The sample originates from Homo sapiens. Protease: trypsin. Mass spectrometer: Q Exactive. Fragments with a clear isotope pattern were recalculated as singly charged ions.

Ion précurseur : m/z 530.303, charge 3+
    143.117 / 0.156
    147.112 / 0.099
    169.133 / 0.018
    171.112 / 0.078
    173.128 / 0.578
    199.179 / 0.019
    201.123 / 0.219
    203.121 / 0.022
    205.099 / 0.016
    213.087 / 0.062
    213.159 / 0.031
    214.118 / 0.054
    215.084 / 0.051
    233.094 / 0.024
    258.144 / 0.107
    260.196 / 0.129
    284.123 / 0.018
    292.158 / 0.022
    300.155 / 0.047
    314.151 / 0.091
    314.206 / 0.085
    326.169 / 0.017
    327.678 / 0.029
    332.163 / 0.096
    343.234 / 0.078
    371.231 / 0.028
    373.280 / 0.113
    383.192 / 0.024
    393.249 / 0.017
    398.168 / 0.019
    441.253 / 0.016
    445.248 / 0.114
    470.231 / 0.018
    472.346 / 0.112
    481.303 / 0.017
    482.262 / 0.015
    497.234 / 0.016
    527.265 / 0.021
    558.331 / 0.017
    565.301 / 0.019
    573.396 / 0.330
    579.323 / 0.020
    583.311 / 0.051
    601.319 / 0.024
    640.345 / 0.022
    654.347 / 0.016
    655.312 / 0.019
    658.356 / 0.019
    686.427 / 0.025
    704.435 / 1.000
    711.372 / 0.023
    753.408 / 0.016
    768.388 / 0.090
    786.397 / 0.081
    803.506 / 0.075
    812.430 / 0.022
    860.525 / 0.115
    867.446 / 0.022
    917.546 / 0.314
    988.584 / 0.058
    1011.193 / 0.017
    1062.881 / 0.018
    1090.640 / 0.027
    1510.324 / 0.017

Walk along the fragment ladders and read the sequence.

The precursor m/z of 530.303 at charge 3+ translates to a neutral mass of 1587.887 Da.

The y series goes from the C-terminus, and its starting value is water plus a proton (19.018):
y1 147.112: +128.094 = K
y2 260.196: +113.084 = L/I
y3 373.280: +113.084 = L/I
y4 472.346: +99.066 = V
y5 573.396: +101.050 = T
y6 704.435: +131.039 = M
y7 803.506: +99.071 = V
y8 860.525: +57.019 = G
y9 917.546: +57.021 = G
y10 988.584: +71.038 = A
Intact peptide (MH+) less the final y ion: 600.31 = unidentified residues

Start at 1.007 (a proton) and follow the b series from the N-terminus:
b2 201.123: +200.116 = a gap, perhaps L/I + S, or T + V
b3 258.144: +57.021 = G
b4 371.231: +113.087 = L/I
b6 601.319: +230.088 = a gap, perhaps E + T
b ion 786.397: +185.078 = a gap, perhaps A + N, or G + Q

Partial sequence: (200.116 Da)GL(230.088 Da)AGGVMTVLLK. Any L could be I.

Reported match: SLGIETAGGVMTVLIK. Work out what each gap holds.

SL weighs 200.116, for the gap of 200.116.
ET weighs 230.090, for the gap of 230.088.
Whole peptide: calculated 1587.891 Da, measured 1587.887.

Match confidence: very high
Ion assignments: 704.435 is y(6); 173.128 is a(2); 573.396 is y(5); 917.546 is y(9); 201.123 is b(2); 143.117 is LG-CO internal; 260.196 is y(2); 860.525 is y(8); 445.248 is MTVL internal; 373.280 is y(3); 472.346 is y(4); 258.144 is b(3); 147.112 is y(1); 332.163 is VMT internal; 314.151 is VMT-H2O internal; 768.388 is b(9)-H2O; 314.206 is TVL internal; 786.397 is b(9); 343.234 is a(4); 171.112 is LG internal; 803.506 is y(7); 988.584 is y(10); 214.118 is GGV internal; 583.311 is b(6)-H2O; 215.084 is MT-H2O internal; 300.155 is GIE internal; 213.159 is VL internal; 371.231 is b(4); 686.427 is y(6)-H2O; 233.094 is MT internal; 601.319 is b(6); 711.372 is b(8)-H2O; 867.446 is b(10)-H2O; 393.249 is y(7)-H2O²⁺; 654.347 is b(7)-H2O; 205.099 is MT-CO internal; 482.262 is b(5)-H2O